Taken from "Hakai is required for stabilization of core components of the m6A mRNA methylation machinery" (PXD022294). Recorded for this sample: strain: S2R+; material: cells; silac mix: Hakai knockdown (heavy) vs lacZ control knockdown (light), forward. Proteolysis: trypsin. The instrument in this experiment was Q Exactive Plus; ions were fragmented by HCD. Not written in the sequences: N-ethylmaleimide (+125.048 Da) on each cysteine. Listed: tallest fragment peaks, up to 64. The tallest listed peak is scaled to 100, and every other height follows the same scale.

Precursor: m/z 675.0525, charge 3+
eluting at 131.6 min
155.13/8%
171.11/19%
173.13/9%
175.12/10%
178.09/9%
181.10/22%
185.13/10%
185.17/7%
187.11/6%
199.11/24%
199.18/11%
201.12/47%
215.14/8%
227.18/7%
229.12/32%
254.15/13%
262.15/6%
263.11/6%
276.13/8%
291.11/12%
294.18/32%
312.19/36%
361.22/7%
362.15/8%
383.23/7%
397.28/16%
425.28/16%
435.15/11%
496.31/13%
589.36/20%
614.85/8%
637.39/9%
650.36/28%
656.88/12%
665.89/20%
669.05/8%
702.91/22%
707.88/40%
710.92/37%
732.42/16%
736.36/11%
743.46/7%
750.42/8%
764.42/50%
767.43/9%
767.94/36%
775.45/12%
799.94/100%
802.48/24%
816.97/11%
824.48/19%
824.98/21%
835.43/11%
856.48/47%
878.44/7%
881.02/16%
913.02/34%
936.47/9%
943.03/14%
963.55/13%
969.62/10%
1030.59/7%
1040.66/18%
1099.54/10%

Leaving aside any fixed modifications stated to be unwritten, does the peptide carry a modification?
Yes: oxidation on M12.

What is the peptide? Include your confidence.
PTLIALDASLSM(ox)LRPVPGR
Reliability: 98%

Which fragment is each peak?
a2: 171.11
int(SL-CO): 173.13
y1: 175.12
b2-H2O: 181.10
int(IA): 185.13
b2: 199.11
int(LI-CO): 199.18
int(SL): 201.12
int(TL): 215.14
int(LI): 227.18
int(LD): 229.12
int(VPG): 254.15
b3-H2O: 294.18
b3: 312.19
a4: 397.28
b4: 425.28
b5: 496.31
y11 2+: 614.85
y12 2+: 650.36
prec-H2O 3+: 669.05
y13 2+: 707.88
y14-CH4SO 2+: 732.42
y14 2+: 764.42
y15-CH4SO 2+: 767.94
y15 2+: 799.94
y16-CH4SO 2+: 824.48
y16-CH4SO 2+ isotope: 824.98
y16 2+: 856.48
y17-CH4SO 2+: 881.02
y17 2+: 913.02
y18 2+: 963.55

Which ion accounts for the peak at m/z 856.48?
m/z 856.48 is due to y16 2+, that is, the last 16 residues (IALDASLSMLRPVPGR), charge 2+.

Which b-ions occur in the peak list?
b2, b3, b4 and b5.

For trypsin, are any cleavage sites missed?
Zero.